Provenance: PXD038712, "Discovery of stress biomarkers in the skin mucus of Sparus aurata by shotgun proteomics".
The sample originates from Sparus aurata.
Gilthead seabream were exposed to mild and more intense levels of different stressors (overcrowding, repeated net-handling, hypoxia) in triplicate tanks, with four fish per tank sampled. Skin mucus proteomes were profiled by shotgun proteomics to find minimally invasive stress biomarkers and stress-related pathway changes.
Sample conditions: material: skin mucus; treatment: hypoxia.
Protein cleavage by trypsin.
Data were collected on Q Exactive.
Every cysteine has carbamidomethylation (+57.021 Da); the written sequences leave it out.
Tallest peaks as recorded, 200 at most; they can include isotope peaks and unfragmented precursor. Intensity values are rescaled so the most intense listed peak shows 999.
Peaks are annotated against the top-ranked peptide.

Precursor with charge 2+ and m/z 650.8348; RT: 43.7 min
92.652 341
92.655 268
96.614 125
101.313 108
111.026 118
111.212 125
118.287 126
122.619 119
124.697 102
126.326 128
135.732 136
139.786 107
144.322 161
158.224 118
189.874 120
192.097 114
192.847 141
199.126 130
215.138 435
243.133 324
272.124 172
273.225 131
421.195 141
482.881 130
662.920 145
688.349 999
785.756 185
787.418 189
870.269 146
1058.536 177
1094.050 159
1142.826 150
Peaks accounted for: none
What it could be: unassigned